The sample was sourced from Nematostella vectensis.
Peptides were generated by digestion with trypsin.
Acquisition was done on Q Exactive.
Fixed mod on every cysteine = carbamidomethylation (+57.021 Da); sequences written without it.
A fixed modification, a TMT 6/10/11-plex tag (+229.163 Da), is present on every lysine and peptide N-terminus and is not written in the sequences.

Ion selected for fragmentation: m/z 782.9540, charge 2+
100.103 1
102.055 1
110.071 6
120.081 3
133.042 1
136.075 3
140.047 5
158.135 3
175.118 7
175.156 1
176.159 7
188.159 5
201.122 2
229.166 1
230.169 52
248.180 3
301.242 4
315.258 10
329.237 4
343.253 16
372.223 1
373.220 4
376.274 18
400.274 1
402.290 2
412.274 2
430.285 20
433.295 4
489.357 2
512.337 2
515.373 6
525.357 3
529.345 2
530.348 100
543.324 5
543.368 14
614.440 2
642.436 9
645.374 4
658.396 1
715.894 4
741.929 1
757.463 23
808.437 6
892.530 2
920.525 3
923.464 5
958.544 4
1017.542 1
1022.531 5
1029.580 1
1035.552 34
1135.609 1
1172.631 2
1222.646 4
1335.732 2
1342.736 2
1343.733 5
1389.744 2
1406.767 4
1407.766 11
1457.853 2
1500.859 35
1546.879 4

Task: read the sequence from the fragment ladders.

Given a precursor m/z of 782.9540 and a charge of 2+, the neutral mass equals 1563.893 Da.

y ions read from the C-terminal end; the starting point is water plus a proton (19.018):
y1 376.274: +357.256 = K(+229.16)
y2 433.295: +57.021 = G
y3 530.348: +97.053 = P
y4 645.374: +115.026 = D
y5 808.437: +163.063 = Y
y6 923.464: +115.027 = D
y7 1022.531: +99.067 = V
y8 1135.609: +113.078 = L/I
y9 1222.646: +87.037 = S
From the last y ion to the whole peptide (MH+): 342.25 = L/I with the terminal +229.16

The b ions, taken from the N-terminus, build up from a proton (1.007):
b1 343.253: +342.246 = L/I with the terminal +229.16
b2 430.285: +87.032 = S
b3 543.368: +113.083 = L/I
b4 642.436: +99.068 = V
b5 757.463: +115.027 = D
b6 920.525: +163.062 = Y
b7 1035.552: +115.027 = D
From the last b ion up to MH+ less water: 511.34 = a gap that this step does not resolve

matched_peptide = LSIVDYDPGK; calculated_mass = 1563.891 Da. The ladders do not distinguish L from I.

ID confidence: near certain, 99%
Explained peaks:
136.08 → Imm-Y
201.12 → internal SI
230.17 → tag ion
315.26 → a1
343.25 → b1
376.27 → y1
402.29 → a2
412.27 → b2-H2O
430.29 → b2
433.30 → y2
512.34 → y3-H2O
515.37 → a3
525.36 → b3-H2O
530.35 → y3
543.37 → b3
614.44 → a4
642.44 → b4
645.37 → y4
757.46 → b5
808.44 → y5
892.53 → a6
920.53 → b6
923.46 → y6
1017.54 → b7-H2O
1022.53 → y7
1035.55 → b7
1135.61 → y8
1222.65 → y9